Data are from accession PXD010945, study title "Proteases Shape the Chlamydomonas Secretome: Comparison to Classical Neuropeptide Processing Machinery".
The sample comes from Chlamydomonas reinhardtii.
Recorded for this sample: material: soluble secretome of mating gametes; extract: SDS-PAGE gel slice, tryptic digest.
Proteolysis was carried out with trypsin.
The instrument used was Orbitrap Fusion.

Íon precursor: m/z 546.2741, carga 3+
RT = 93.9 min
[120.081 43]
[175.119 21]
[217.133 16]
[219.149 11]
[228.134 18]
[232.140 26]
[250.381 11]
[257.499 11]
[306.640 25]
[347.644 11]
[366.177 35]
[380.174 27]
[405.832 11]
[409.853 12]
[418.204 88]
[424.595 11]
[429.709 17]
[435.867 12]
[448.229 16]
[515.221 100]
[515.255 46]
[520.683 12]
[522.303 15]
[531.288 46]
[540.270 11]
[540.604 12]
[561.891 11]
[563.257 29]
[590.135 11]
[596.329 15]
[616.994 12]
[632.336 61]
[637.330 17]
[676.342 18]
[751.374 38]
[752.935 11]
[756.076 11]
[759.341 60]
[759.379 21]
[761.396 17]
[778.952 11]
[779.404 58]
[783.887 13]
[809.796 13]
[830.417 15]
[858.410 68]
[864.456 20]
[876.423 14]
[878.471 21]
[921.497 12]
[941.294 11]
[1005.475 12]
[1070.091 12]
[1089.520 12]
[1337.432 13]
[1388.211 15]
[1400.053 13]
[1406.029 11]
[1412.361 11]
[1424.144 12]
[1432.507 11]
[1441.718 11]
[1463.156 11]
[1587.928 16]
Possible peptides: {"DRDQPFVFTLGEGR": 0.99}
Mods: none
Theoretical neutral mass: 1635.8005 Da
Precursor error: -0.0 ppm
Matched intensity: 52%
Source protein: peptidylprolyl isomerase (CHLRE_09g398067v5, A0A2K3DES1)
Position in protein: 90-103
Taxon: Chlamydomonas reinhardtii
Observed mass: 1635.800 Da
Ion assignments: b4 (515.221) | y4 (418.204) | b7 (858.410) | y6 (632.336) | b6 (759.341) | y7 (779.404) | y5 (531.288) | immonium F (120.081) | b6++ (380.174) | y2 (232.140) | b5++ (306.640) | y1 (175.119) | y8 (878.471) | b7++ (429.709) | y13++ (761.396) | a7 (830.417) | b8 (1005.475) | precursor-H2O+++ iso1 (540.604) | precursor-H2O+++ (540.270)